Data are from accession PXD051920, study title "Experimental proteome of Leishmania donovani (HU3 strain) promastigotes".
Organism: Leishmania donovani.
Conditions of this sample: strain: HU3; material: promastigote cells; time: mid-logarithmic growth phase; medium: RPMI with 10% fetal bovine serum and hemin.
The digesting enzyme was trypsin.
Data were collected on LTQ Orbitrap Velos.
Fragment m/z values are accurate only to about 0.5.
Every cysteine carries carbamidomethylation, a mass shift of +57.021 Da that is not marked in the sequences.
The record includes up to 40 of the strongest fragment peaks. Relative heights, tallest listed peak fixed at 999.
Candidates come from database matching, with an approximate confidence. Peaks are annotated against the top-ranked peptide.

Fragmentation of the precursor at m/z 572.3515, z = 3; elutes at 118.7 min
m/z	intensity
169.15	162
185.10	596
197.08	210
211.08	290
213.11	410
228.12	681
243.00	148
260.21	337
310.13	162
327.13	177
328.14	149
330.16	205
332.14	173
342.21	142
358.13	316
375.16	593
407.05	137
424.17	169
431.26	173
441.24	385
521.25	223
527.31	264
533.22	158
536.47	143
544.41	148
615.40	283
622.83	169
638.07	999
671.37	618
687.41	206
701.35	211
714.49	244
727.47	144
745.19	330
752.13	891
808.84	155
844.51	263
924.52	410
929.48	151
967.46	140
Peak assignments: y4 at 332.14 | y5 +V at 431.26 | y6 +I at 544.41 | y7 +A at 615.40 | y8 +V at 714.49 | y8 2+ at 358.13 | y10 +PL at 924.52 | y13 2+ +PPR at 638.07 | y15 2+ +NN at 752.13 | y16 2+ +L at 808.84 | b2 +VL at 213.11 | b3 +N at 327.13 | b4 +N at 441.24 | y6-NH3 at 527.31 | b3-NH3 at 310.13 | b4-NH3 at 424.17 | b5-NH3 at 521.25 | a2 at 185.10
Proposed peptide: VLNNPPRPLVAIVGGAK
Estimated confidence: 0.99
Molecular formula: C78H135N23O20
Theoretical neutral mass: 1714.0254 Da
Mass error: +4.2 ppm
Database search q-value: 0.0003